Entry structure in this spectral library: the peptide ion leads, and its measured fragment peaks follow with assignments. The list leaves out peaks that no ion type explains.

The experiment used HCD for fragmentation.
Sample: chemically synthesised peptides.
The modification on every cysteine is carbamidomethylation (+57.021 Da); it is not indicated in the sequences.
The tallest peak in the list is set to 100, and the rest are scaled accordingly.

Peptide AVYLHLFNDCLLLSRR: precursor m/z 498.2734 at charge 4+
<pre>
• 136.08: 2 [Y immonium]
• 143.12: 22 [a2]
• 171.11: 8 [b2]
• 414.21: 3 [internal-YLH]
• 459.27: 2 [y7++]
• 480.51: 1 [y15++++]
• 480.76: 1 [y15++++ 13C]
• 515.28: 17 [y12+++]
• 527.30: 1 [internal-YLHL]
• 552.97: 7 [y13+++]
• 573.81: 2 [y9++]
• 607.33: 100 [y14+++]
• 640.35: 11 [y15+++]
• 647.34: 5 [y10++]
• 703.88: 7 [y11++]
• 772.41: 5 [y12++]
</pre>
P(correct): 0.99

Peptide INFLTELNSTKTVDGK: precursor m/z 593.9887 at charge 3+
<pre>
• 120.08: 8 [F immonium]
• 129.10: 16 [y1-H2O]
• 200.14: 9 [a2]
• 204.13: 26 [y2]
• 211.11: 14 [b2-NH3]
• 228.13: 61 [b2]
• 319.16: 8 [y3]
• 375.20: 28 [b3]
• 488.28: 13 [b4]
• 531.79: 14 [y10++]
• 596.32: 16 [y11++]
• 646.84: 100 [y12++]
• 703.38: 51 [y13++]
• 767.91: 9 [y14-H2O++]
• 776.92: 91 [y14++]
• 817.43: 29 [b15++]
• 825.43: 9 [y15-NH3++]
• 833.94: 42 [y15++]
• 949.50: 11 [y9]
</pre>
P(correct): 0.99

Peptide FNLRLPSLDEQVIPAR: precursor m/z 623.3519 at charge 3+
<pre>
• 120.08: 12 [F immonium]
• 262.12: 12 [b2]
• 342.21: 9 [y6++]
• 343.21: 86 [y3]
• 373.13: 6 [internal-DEQ]
• 456.29: 100 [y4]
• 471.28: 7 [b8++]
• 528.80: 29 [b9++]
• 531.31: 6 [b4]
• 555.36: 82 [y5]
• 593.32: 39 [b10++]
• 612.83: 9 [y11++]
• 617.35: 14 [p-H2O+++]
• 617.68: 22 [p-NH3+++]
• 644.39: 20 [b5]
• 648.34: 12 [b11-H2O++]
• 648.84: 13 [b11-NH3++]
• 657.35: 80 [b11++]
• 683.42: 38 [y6]
• 697.88: 7 [b12-H2O++]
• 698.37: 10 [b12-NH3++]
• 706.88: 50 [b12++]
• 747.43: 6 [y13++]
• 763.42: 9 [b13++]
• 795.46: 8 [y14-NH3++]
• 803.97: 11 [y14++]
• 812.46: 11 [y7]
• 828.48: 11 [b7]
• 927.49: 11 [y8]
• 941.56: 20 [b8]
• 1056.59: 18 [b9]
• 1185.63: 15 [b10]
• 1313.69: 7 [b11]
</pre>
P(correct): 0.99